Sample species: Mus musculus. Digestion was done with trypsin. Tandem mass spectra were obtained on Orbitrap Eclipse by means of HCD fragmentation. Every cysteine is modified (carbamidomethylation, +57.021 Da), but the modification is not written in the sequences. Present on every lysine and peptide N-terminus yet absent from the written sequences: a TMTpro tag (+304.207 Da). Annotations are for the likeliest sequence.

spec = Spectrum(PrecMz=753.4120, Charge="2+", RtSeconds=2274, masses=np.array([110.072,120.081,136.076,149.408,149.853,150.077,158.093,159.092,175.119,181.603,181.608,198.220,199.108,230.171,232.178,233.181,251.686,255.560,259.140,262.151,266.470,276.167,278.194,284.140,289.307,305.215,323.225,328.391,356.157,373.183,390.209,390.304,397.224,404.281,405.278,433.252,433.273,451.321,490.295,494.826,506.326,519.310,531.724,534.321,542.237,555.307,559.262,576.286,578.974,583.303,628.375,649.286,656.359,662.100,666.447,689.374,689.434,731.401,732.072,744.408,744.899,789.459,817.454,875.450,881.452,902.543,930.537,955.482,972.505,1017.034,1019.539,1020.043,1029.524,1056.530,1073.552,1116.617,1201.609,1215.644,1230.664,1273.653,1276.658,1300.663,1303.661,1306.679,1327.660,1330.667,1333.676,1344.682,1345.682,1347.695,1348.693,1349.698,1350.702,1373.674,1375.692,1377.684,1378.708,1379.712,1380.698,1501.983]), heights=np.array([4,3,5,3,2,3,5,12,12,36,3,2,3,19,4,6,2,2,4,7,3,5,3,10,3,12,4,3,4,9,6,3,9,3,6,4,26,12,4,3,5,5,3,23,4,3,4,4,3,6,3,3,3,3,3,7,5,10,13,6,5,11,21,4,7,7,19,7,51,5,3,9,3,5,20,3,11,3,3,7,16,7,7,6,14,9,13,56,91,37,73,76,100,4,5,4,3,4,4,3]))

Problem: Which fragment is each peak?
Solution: [(175.119, "y1 +R"), (276.167, "y2 +T"), (390.209, "y3 +N"), (576.286, "y4 +W"), (689.374, "y5 +L"), (875.450, "y6 +W"), (972.505, "y7 +P"), (1073.552, "y8 +T"), (433.273, "b1 +Q"), (534.321, "b2 +T"), (817.454, "b4 +PW"), (930.537, "b5 +L"), (1116.617, "b6 +W"), (1230.664, "b7 +N"), (158.093, "y1-NH3"), (259.140, "y2-NH3"), (373.183, "y3-NH3"), (559.262, "y4-NH3"), (955.482, "y7-NH3"), (1056.530, "y8-NH3"), (405.278, "a1"), (506.326, "a2"), (789.459, "a4"), (902.543, "a5"), (744.408, "precursor-H2O^2"), (744.899, "precursor-NH3^2"), (397.224, "internal-PWL"), (583.303, "internal-PWLW"), (159.092, "W immonium"), (305.215, "whole tag")]

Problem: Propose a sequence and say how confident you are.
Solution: QTPWLWNTR
Match confidence: secure

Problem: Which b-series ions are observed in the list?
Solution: b1, b2, b4, b5, b6 and b7.

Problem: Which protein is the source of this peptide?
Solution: Ceramide synthase 6 (Cers6, Q8C172), residues 155 to 163.